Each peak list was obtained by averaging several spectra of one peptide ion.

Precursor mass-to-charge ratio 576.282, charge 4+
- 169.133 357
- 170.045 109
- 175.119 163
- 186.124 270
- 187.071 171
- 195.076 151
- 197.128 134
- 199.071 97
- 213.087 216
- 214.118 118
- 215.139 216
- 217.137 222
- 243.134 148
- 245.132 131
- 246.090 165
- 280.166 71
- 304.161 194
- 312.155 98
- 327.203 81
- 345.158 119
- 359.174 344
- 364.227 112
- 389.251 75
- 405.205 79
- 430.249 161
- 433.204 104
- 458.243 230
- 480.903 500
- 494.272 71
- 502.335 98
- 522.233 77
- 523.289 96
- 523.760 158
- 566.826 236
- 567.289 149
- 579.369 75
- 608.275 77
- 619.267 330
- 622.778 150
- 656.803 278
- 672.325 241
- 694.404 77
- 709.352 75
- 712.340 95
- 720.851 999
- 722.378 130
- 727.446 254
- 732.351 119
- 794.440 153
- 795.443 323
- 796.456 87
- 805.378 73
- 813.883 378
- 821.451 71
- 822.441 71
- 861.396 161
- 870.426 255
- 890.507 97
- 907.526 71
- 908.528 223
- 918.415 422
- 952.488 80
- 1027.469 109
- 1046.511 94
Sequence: IMNVLGEPVDM[Carbamidomethyl]KGEIGEEER (confidence 0.80); IMNVLGE[Carbamidomethyl]PVDMKGEIGEEER (confidence 0.10); IMNVLGEPVD[Carbamidomethyl]MKGEIGEEER (confidence 0.10)
The peaks do not settle the modification site.
From protein: ATP synthase subunit beta (atpD, P0ABB4)
Protein's organism: Escherichia coli
Matched peaks, assuming the first: 175.119 [y1] | 304.161 [y2] | 433.204 [y3] | 619.267 [y5] | 732.351 [y6] | 861.396 [y7] | 918.415 [y8] | 1046.511 [y9] | 523.760 [y9(2+)] | 245.132 [b2] | 359.174 [b3] | 458.243 [b4] | 217.137 [a2] | 430.249 [a4] | 312.155 [int PVD] | 327.203 [int NVL] | 345.158 [int MNV]

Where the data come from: The sample was obtained from Escherichia coli. Fragmentation mode: HCD.